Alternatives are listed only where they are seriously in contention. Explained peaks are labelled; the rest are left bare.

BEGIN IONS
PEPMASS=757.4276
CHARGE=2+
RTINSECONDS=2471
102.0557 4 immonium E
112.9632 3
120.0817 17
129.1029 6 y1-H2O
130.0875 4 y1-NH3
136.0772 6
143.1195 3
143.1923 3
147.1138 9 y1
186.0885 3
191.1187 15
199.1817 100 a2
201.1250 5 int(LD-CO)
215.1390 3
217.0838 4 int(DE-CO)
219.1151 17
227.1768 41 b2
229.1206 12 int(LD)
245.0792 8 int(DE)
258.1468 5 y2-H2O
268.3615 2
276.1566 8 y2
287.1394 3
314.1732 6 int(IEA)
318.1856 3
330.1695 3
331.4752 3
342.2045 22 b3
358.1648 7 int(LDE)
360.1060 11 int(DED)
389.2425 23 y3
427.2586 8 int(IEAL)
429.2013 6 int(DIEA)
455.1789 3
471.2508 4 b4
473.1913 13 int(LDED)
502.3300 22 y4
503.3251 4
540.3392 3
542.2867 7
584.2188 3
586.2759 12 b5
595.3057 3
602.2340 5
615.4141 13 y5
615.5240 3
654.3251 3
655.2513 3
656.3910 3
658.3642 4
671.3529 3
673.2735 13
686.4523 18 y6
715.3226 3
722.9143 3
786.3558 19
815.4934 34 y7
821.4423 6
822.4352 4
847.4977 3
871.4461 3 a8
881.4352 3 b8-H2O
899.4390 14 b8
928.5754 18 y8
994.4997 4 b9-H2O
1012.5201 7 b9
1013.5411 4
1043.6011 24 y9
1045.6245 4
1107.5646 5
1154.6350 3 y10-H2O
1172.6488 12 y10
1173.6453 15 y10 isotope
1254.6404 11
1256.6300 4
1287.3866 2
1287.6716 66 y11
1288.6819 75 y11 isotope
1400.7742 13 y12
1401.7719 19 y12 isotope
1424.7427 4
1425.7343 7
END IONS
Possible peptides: {"ILDEDIEALILEK": "very high"}
PTMs: none; Chemical formula: C68H116N14O24; Calculated monoisotopic mass: 1512.8287 Da; Precursor error: +7.9 ppm; Share of listed intensity explained: 76%; Backbone bonds with an ion: 12 of 12; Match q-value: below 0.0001; Source protein: 2-isopropylmalate synthase (leuA, A0A4P6HM07); Neutral mass: 1512.841 Da; Residues the ladder does not order: none
Apparently also in the isolation window: AFVETGQLGIFTNAYFLGGHK (3+, m/z 757.40): 219.1151: b2 | 318.1856: b3 | 1107.5646: y10 | 1254.6404: y11 | 1424.7427: y13

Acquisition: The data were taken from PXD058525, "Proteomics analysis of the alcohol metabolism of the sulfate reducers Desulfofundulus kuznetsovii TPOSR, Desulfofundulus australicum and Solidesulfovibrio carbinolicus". Sample details: material: cells; genotype: wild type; treatment: electron donor: ethanol; dose: 20 mM; medium: sulfate basal medium with cobalt and vitamin B12; time: mid-exponential phase. Proteolysis was carried out with trypsin. MS/MS on Orbitrap Exploris 480, fragmentation by HCD.